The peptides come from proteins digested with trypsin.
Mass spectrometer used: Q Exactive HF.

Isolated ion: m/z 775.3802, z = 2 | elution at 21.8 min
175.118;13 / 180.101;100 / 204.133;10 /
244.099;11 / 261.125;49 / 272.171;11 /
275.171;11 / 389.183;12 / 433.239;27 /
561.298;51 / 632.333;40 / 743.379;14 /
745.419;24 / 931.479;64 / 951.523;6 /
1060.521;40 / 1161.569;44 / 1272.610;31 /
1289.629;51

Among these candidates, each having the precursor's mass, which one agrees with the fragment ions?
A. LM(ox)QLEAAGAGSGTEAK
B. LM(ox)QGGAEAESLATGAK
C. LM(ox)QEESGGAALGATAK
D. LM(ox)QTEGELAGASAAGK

LM(ox)QTEGELAGASAAGK (D).

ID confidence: 99%
Peak annotations: y2 +GK 204.133; y3 +A 275.171; y5 +SA 433.239; y7 +GA 561.298; y8 +A 632.333; y9 +L 745.419; y11 +GE 931.479; y12 +E 1060.521; y13 +T 1161.569; y14 +Q 1289.629; b2 +LM(ox) 261.125; b3 +Q 389.183; y14-NH3 1272.610; p-CH4SO++ 743.379